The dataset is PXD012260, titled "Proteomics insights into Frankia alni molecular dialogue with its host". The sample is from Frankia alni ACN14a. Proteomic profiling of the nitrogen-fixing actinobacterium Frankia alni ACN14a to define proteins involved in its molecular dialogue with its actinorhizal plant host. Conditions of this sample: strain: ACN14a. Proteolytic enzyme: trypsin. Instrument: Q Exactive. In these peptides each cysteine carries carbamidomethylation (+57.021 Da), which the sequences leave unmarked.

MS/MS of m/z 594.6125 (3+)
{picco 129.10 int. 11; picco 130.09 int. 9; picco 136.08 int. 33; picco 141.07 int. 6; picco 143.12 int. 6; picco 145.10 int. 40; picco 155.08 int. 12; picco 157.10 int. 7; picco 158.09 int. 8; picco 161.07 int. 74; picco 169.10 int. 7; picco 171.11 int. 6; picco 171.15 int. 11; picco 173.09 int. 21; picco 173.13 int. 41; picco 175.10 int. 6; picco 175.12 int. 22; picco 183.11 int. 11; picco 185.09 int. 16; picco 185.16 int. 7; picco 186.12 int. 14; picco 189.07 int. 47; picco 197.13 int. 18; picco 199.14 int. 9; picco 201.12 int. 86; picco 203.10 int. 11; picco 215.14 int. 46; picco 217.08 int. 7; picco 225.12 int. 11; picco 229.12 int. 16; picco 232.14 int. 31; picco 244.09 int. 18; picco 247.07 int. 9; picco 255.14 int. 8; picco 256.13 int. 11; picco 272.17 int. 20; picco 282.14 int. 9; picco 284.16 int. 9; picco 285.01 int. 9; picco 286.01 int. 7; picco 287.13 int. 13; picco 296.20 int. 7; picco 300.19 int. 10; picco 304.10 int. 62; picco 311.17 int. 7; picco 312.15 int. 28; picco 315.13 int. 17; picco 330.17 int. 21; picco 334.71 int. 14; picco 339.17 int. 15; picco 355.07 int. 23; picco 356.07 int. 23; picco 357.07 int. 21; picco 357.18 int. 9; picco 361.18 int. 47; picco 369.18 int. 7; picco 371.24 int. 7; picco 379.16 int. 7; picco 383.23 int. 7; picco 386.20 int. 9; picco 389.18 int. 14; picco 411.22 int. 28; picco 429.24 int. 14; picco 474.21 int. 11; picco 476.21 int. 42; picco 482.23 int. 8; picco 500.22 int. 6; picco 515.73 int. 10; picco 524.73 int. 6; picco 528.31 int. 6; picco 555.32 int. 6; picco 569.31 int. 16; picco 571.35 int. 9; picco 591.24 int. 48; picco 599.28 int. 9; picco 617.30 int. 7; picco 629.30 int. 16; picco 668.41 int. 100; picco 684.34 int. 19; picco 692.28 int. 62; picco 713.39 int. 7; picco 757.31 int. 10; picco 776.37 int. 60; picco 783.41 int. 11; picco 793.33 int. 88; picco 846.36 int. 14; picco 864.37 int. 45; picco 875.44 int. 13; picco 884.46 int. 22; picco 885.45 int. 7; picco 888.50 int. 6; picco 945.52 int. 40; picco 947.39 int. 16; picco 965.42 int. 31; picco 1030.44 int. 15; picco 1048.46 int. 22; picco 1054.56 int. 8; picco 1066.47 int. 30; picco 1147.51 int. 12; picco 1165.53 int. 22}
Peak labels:
158.09,y1-NH3
161.07,a2
175.12,y1
189.07,b2
232.14,y2
300.19,internal TVV
304.10,b3
312.15,internal DIT-H2O
330.17,internal DIT
361.18,y3
429.24,internal DITV
474.21,y9-H2O++
476.21,y4
500.22,b5-H2O
524.73,y10-H2O++
591.24,y5
599.28,b6-H2O
617.30,b6
692.28,y6
793.33,y7
846.36,y8-H2O
864.37,y8
965.42,y9
1048.46,y10-H2O
1066.47,y10
1165.53,y11
Rank 1: GMDITVVTTATTDDEGR - high
Mods: none; Calculated mass: 1780.8149 Da; Matched intensity: 40%; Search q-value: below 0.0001; From protein: Large ribosomal subunit protein uL5 (rplE, Q0RRQ9); Residues: 165-181; Taxon: Frankia alni; Precursor neutral mass: 1780.816 Da; Order not shown by the fragments: G1-M2, I4-V6